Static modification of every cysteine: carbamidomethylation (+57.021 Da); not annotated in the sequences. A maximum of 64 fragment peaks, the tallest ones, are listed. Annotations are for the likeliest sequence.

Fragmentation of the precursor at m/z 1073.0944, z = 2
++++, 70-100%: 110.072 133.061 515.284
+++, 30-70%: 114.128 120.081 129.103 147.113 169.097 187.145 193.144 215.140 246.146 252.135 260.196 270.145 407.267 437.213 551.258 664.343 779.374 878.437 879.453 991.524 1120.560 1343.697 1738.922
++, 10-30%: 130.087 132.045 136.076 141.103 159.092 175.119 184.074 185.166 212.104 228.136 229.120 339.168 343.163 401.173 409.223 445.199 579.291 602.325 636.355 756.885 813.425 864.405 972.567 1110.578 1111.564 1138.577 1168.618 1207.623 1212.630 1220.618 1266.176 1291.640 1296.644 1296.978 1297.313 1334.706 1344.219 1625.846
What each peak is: 120.08 is immonium F; 129.10 is y1-18; 130.09 is y1-17; 147.11 is y1; 260.20 is y2; 407.27 is y3; 445.20 is b4; 756.89 is b13^2+; 813.43 is b14^2+; 991.52 is b17-17^2+; 1625.85 is b14; 1738.92 is b15
Possible identities:
1. SDLELQIEGLREELIFLK - 90%
Modifications: none; Elemental formula: C97H161N23O31; Theoretical neutral mass: 2144.1729 Da; Error: +0.6 ppm; Share of listed intensity explained: 19%; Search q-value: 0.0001; Species: Danio rerio; Observed mass: 2144.174 Da

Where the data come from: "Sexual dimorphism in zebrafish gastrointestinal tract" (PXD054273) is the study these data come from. Sampled organism(s): Danio rerio. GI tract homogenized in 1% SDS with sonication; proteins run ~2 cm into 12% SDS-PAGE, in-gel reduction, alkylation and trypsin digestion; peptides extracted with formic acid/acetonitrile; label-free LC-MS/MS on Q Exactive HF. Conditions of this sample: material: gastrointestinal tract. The proteins underwent trypsin digestion. Spectra were acquired by HCD fragmentation; the instrument was Q Exactive HF.